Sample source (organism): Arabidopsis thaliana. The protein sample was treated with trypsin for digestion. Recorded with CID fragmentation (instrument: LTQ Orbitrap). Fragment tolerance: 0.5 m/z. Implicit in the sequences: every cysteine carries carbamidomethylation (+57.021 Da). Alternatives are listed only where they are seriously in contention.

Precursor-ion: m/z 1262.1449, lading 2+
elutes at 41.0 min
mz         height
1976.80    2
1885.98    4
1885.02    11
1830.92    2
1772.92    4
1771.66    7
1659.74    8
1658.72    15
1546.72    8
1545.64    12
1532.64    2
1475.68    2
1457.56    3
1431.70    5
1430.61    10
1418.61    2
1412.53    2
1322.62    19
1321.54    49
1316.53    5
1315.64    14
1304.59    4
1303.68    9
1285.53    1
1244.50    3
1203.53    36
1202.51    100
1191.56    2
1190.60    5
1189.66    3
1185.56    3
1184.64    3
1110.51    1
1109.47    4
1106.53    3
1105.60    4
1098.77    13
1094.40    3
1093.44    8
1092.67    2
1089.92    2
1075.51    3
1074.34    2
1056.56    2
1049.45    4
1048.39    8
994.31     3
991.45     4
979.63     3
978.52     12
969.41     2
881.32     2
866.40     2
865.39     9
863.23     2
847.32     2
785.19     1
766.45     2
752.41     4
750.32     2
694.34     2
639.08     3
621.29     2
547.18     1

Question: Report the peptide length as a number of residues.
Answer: 24 residues.

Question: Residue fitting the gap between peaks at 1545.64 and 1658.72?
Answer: Spacing 113.08 -> leucine or isoleucine (L/I), residue mass 113.08.

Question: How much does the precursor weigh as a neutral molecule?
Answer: 2522.275 Da, the result of (m/z minus 1.00728) times 2.

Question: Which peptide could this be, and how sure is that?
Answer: DPDPTILILDDLPGGPEAFELASK, 99%

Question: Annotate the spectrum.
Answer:
ion	m/z
y12	1202.51
b12	1321.54
y12 13C	1203.53
b12 13C	1322.62
y16	1658.72
y13	1315.64
y21++	1098.77
b9	978.52
y15	1545.64
y18	1885.02
y14	1430.61
b8	865.39
b12-H2O	1303.68
b10	1093.44
y10	1048.39
y15 13C	1546.72
y16 13C	1659.74
y13 13C	1316.53
y14 13C	1431.70
b11-H2O	1190.60
y9	991.45
b7	752.41
y18 13C	1885.98
y10 13C	1049.45
y11	1105.60
y12-NH3	1185.56
b14-H2O	1457.56
b9 13C	979.63
b10 13C	1094.40
y12-H2O	1184.64
y11 13C	1106.53
b6	639.08
b10-H2O	1075.51
b13	1418.61
b15	1532.64
b19	1976.80
b8 13C	866.40
b14	1475.68
b11-H2O 13C	1191.56
y6	694.34
b8-H2O	847.32
y5	547.18

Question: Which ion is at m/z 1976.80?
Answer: The ion b19 accounts for m/z 1976.80: the first 19 residues (DPDPTILILDDLPGGPEAF), charge 1+.

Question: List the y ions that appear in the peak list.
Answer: y5, y6, y9, y10, y11, y12, y13, y14, y15, y16, y18 and y21.

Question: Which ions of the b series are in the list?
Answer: b6, b7, b8, b9, b10, b12, b13, b14, b15 and b19.

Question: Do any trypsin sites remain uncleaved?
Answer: None were missed.